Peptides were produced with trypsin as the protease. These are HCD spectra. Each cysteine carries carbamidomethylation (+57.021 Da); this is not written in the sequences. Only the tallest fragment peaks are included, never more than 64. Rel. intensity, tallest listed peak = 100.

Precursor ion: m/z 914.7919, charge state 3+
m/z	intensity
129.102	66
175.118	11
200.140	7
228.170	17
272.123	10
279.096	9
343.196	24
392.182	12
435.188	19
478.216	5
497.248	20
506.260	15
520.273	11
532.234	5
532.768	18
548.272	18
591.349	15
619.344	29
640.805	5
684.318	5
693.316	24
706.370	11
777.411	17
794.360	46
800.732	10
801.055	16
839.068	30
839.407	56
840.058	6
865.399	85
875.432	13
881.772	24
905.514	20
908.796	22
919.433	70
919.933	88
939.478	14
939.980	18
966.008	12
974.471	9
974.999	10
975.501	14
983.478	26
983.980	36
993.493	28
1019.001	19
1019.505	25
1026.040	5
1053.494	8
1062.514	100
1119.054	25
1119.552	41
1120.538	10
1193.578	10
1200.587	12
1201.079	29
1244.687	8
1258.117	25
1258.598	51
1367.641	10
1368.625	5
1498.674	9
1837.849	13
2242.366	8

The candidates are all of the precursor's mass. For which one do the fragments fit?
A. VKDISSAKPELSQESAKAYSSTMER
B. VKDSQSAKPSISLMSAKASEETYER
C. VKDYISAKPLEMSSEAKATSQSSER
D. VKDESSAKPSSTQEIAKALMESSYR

(C)
Matches among the b and y ions: 5 for A, 5 for B, 31 for C and 5 for D.

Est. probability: 99%
Fragment matches: 175.118: y1, 200.140: internal-AK, 228.170: b2, 279.096: internal-DY, 343.196: b3, 392.182: internal-DYI, 497.248: y9++, 506.260: b4, 520.273: internal-KDYI, 532.768: y10++, 591.349: a5, 619.344: b5, 640.805: y12++, 684.318: y13++, 693.316: y6, 706.370: b6, 777.411: b7, 794.360: y7, 800.732: y22+++, 839.068: y23+++, 839.407: y23+++ iso1, 865.399: y8, 875.432: b16++, 881.772: y24+++, 905.514: b8, 908.796: parent-H2O+++, 919.433: y17++, 919.933: y17++ iso1, 939.478: b17++, 939.980: b17++ iso1, 966.008: b18-H2O++, 974.471: y18-H2O++, 974.999: b18++, 975.501: b18++ iso1, 983.478: y18++, 983.980: y18++ iso1, 993.493: y9, 1019.001: y19++, 1019.505: y19++ iso1, 1053.494: y20-H2O++, 1062.514: y20++, 1119.054: y21++, 1119.552: y21++ iso1, 1193.578: y11, 1200.587: y22++, 1201.079: y22++ iso1, 1244.687: b11, 1258.117: y23++, 1367.641: y13, 1498.674: y14, 1837.849: y17